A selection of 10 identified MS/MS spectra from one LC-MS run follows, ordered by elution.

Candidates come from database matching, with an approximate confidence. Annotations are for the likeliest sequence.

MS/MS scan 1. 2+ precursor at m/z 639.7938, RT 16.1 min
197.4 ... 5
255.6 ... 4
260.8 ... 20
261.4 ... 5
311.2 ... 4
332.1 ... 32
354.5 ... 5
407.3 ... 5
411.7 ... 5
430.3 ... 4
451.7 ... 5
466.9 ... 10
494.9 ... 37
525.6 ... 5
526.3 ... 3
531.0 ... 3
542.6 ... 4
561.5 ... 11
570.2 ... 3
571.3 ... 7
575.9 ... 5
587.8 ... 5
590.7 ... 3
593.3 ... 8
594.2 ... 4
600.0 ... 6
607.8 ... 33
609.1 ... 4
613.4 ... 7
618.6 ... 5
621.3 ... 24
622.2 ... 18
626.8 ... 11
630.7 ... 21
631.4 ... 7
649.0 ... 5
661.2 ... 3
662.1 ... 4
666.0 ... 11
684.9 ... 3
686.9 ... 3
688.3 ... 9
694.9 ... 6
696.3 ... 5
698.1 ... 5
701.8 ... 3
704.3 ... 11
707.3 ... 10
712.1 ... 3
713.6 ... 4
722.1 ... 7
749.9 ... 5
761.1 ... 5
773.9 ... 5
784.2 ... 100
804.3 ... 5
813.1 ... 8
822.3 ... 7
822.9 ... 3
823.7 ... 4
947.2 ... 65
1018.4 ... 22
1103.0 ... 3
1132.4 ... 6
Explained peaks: 260.8 (b2+) | 332.1 (b3+) | 466.9 (a4+) | 494.9 (b4+) | 630.7 (precursor-H2O++) | 688.3 (b6-H2O+) | 784.2 (y7+) | 947.2 (y8+) | 1018.4 (y9+) | 1132.4 (b10+)
Call: M[Oxidation]LAYPNSTTHQ
Est. probability: 98%
Could also be: none

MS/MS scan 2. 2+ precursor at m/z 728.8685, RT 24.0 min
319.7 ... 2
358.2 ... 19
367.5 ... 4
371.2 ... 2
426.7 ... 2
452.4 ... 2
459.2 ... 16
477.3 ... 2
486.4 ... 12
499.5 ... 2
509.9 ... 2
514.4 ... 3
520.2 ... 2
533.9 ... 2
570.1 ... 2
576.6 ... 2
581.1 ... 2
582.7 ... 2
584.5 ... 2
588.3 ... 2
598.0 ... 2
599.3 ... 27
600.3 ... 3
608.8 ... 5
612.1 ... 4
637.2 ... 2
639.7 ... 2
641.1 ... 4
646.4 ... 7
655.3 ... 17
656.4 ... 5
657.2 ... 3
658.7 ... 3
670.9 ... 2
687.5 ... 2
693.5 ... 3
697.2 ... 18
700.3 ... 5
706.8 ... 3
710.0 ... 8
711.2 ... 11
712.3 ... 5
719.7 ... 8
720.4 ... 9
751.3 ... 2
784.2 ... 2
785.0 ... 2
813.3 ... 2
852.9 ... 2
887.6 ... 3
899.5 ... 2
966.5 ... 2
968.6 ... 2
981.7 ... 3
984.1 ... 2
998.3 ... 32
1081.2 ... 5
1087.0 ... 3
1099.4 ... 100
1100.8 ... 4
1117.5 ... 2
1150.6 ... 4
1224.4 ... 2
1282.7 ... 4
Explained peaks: 358.2 (y3+) | 371.2 (b3+) | 459.2 (y4+) | 486.4 (b4+) | 599.3 (b5+) | 600.3 (b5+ 13C) | 655.3 (y6-NH3+ or b12++) | 711.2 (b6-NH3+) | 899.5 (b8+) | 998.3 (b9+) | 1099.4 (b10+)
Call: VDRDLEGNVTPIE
Est. probability: 99%
Could also be: none

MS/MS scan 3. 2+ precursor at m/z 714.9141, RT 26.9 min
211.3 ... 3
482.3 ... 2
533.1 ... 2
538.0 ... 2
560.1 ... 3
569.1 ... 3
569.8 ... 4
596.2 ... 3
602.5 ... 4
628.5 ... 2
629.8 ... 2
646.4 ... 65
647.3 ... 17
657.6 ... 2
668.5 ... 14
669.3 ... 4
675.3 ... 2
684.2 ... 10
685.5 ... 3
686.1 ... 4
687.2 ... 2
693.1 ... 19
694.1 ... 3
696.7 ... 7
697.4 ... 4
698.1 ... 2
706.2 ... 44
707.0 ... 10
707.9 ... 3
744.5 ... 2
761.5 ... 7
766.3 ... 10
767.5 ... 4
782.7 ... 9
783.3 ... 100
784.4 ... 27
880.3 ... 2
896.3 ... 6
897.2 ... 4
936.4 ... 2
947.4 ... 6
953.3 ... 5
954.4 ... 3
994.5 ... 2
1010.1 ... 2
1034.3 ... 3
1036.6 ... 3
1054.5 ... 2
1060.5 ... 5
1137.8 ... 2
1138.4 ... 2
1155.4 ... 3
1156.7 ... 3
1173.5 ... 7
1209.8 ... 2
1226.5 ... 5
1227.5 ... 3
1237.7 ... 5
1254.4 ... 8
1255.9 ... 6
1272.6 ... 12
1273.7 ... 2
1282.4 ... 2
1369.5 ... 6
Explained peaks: 482.3 (b4+) | 533.1 (y5+) | 646.4 (y6+) | 647.3 (y6+ 13C) | 668.5 (b6+) | 669.3 (b6+ 13C) | 706.2 (precursor-H2O++) | 766.3 (b7-NH3+) | 783.3 (b7+) | 784.4 (b7+ 13C) | 896.3 (b8+) | 897.2 (b8+ 13C) | 936.4 (b9-NH3+) | 947.4 (y9+) | 953.3 (b9+) | 954.4 (b9+ 13C) | 1036.6 (b10-H2O+) | 1054.5 (b10+) | 1060.5 (y10+) | 1138.4 (b11-NH3+) | 1173.5 (y11+) | 1237.7 (b12-NH3+) | 1254.4 (b12+) | 1272.6 (y12+) | 1273.7 (y12+ 13C)
Call: RVILGEDIGTTVR
Est. probability: 99%
Could also be: none

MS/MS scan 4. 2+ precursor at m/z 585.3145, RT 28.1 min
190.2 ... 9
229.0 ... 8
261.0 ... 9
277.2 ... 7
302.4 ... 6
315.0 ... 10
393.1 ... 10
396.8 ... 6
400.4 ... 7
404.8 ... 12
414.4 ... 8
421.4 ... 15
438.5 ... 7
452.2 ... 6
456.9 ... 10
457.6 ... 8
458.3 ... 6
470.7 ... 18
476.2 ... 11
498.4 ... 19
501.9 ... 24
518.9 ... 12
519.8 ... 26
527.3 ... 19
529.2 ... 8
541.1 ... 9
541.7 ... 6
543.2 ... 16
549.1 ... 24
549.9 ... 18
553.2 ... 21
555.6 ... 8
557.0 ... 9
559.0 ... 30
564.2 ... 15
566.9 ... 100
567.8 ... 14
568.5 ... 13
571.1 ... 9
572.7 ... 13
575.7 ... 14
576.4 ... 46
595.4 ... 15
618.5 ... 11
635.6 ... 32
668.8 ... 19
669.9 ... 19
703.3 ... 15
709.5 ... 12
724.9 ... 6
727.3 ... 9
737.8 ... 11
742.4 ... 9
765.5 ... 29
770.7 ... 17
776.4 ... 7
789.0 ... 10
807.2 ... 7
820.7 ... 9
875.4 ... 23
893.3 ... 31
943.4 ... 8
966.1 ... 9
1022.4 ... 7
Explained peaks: 277.2 (b2+) | 414.4 (y4-H2O+) | 438.5 (y9-H2O++) | 576.4 (precursor-H2O++) | 618.5 (y6+) | 765.5 (y7+) | 893.3 (y9+)
Call: IYGAFSVSTPK
Est. probability: 90%
Could also be: none

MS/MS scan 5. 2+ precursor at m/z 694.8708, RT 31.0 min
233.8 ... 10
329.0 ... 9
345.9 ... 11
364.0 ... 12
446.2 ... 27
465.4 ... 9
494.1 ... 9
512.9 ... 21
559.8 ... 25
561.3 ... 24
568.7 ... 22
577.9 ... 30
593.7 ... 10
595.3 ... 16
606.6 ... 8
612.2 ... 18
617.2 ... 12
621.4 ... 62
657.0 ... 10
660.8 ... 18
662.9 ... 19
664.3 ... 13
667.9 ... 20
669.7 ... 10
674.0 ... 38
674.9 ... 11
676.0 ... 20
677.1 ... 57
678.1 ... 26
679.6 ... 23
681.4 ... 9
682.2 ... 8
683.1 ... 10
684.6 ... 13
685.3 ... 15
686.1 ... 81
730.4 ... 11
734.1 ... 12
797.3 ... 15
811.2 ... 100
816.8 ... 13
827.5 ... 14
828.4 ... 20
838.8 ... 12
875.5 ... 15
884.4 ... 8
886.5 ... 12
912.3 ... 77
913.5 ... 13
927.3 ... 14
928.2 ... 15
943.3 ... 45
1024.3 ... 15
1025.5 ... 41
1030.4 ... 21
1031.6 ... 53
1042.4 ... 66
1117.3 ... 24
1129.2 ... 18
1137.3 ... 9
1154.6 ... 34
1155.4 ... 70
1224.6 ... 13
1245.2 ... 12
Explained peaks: 345.9 (b3-H2O+) | 364.0 (b3+) | 446.2 (y4+) | 561.3 (y5+) | 577.9 (y10++) | 621.4 (y11++) | 674.0 (y6+) | 674.9 (y6+ 13C) | 686.1 (precursor-H2O++) | 811.2 (y7+) | 828.4 (b7+) | 912.3 (y8+) | 913.5 (y8+ 13C) | 943.3 (b8+) | 1024.3 (b9-H2O+) | 1025.5 (y9+) | 1042.4 (b9+) | 1154.6 (y10+) | 1155.4 (b10+) | 1224.6 (b11-H2O+ or y11-NH3+)
Call: FSELTHLDVISK
Est. probability: 90%
Could also be: none

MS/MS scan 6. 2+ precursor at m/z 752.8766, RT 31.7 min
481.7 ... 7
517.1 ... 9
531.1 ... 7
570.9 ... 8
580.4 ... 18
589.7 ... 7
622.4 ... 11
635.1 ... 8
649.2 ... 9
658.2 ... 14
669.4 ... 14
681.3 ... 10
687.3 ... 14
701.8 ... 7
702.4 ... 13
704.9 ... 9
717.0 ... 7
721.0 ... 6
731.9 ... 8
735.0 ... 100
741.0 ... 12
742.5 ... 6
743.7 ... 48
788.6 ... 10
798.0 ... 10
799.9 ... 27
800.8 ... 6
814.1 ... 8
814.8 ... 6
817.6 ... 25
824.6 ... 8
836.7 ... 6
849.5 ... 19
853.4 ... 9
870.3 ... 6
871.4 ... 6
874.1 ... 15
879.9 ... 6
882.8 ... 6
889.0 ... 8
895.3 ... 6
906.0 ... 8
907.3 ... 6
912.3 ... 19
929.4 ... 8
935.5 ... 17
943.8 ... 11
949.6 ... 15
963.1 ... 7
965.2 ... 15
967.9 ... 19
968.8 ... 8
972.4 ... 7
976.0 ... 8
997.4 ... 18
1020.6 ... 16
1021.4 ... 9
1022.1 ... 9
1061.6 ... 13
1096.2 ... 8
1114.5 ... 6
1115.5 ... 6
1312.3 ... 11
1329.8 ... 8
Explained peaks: 669.4 (y6-H2O+) | 687.3 (y6+ or b6-H2O+) | 743.7 (precursor-H2O++) | 972.4 (b9-H2O+)
Call: [Acetyl]-M[Oxidation]GNENTLATNIIR
Est. probability: 90%
Could also be: none

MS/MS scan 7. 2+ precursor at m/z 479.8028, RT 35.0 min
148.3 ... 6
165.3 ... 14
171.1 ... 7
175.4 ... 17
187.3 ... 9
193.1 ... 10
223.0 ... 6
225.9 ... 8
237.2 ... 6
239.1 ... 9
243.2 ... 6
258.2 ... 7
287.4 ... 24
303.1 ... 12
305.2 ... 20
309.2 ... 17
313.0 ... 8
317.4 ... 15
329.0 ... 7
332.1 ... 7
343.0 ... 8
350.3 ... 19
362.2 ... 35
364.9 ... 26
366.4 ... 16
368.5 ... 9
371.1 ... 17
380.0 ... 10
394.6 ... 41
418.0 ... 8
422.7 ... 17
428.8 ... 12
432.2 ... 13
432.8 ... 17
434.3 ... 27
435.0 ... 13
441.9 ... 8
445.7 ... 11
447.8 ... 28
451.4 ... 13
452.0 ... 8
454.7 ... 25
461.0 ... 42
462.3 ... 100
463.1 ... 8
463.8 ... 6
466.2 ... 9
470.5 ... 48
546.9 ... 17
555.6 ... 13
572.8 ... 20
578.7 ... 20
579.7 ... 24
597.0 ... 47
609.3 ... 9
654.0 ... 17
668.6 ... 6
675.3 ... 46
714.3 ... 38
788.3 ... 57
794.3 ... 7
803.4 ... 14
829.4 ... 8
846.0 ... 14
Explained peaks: 171.1 (b2+) | 305.2 (y3+) | 362.2 (y4+) | 371.1 (b4+) | 394.6 (y8++) | 466.2 (b5-H2O+) | 470.5 (precursor-H2O++) | 675.3 (y7+) | 788.3 (y8+) | 794.3 (b9-H2O+)
Call: LGISLLGTGK
Est. probability: 99%
Could also be: none

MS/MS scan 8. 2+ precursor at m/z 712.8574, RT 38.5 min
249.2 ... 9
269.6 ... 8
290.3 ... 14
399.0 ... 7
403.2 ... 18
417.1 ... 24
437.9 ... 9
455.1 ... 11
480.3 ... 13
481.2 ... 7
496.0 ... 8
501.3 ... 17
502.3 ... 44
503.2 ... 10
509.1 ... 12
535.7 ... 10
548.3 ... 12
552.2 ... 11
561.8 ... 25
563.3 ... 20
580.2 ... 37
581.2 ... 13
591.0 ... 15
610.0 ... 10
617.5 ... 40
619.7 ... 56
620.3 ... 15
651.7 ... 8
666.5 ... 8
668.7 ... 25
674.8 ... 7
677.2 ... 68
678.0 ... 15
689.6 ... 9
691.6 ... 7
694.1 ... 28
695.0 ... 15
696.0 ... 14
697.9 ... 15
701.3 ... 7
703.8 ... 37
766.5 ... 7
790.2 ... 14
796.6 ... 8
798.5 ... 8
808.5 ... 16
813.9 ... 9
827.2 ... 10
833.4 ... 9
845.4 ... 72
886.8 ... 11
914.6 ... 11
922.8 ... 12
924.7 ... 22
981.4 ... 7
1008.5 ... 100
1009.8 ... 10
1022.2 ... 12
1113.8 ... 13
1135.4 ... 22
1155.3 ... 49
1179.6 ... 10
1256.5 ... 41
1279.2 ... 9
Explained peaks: 399.0 (b4-H2O+) | 403.2 (y3+) | 417.1 (b4+) | 502.3 (y4+) | 503.2 (y4+ 13C) | 552.2 (a5+) | 580.2 (b5+) | 581.2 (b5+ 13C) | 617.5 (y5+) | 677.2 (y11++) | 703.8 (precursor-H2O++) | 808.5 (b7+) | 845.4 (y7+) | 1008.5 (y8+) | 1135.4 (b10+) | 1256.5 (y10+)
Call: APTFYEVDVLDR
Est. probability: 99%
Could also be: none

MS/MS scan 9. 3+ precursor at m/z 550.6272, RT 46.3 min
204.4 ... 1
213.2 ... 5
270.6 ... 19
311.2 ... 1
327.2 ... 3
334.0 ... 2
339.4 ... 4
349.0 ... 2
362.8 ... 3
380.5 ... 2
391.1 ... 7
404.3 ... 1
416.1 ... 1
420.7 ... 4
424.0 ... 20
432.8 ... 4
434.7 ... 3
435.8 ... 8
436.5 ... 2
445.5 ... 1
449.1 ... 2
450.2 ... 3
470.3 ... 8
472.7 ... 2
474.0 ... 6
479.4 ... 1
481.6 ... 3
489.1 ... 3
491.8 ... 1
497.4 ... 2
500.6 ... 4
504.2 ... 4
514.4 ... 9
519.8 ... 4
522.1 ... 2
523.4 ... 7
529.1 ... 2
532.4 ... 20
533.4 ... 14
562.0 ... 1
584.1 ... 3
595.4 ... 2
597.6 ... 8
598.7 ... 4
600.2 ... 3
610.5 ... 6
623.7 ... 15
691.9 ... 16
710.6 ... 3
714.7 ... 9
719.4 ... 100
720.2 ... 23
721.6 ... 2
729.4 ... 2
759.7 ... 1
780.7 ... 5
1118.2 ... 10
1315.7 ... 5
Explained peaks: 213.2 (b2+) | 380.5 (y7++) | 514.4 (b5-H2O+) | 532.4 (b5+) | 610.5 (y11++) | 710.6 (y13-H2O++) | 719.4 (y13++)
Call: LVSMTDMLNKALEGK
Est. probability: 90%
Could also be: none

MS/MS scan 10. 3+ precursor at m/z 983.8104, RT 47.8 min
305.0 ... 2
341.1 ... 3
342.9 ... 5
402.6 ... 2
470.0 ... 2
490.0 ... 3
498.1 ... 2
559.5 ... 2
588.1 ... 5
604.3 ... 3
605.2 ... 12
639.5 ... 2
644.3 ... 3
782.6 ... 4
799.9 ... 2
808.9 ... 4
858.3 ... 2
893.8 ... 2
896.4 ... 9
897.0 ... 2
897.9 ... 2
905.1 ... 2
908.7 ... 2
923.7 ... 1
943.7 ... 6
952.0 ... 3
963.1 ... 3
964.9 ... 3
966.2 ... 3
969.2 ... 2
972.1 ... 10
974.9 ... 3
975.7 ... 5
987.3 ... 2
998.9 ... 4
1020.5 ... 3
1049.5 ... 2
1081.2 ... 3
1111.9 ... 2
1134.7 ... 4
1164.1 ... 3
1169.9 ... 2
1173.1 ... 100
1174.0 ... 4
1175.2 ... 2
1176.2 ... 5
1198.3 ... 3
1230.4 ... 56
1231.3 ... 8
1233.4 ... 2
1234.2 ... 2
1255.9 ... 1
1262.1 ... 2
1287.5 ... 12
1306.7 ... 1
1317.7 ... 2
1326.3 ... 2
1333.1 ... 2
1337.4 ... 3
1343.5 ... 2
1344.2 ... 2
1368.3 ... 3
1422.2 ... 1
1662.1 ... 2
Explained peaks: 605.2 (b5+) | 782.6 (y21+++) | 808.9 (y14++) | 896.4 (y24+++) | 963.1 (b18-H2O++) | 972.1 (b18++) | 1020.5 (b19-H2O++) | 1081.2 (y19++) | 1164.1 (y21-H2O++) | 1173.1 (y21++) | 1230.4 (y22++) | 1287.5 (y23++)
Call: DFNLDPSGQFVIAAHQDSDNLTLFER
Est. probability: 90%
Could also be: none

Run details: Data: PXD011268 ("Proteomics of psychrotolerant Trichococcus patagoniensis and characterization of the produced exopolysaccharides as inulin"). Taxonomy: Trichococcus patagoniensis. Sample conditions: strain: DSM 18806T; material: cells; treatment: growth at 30 °C; extract: French press lysate, in-gel tryptic digest; fraction: gel slice c. Protease: trypsin. Peptides were fragmented with CID and the spectra were recorded on LTQ Orbitrap. Low-resolution MS/MS; allow 0.5 m/z on fragment masses.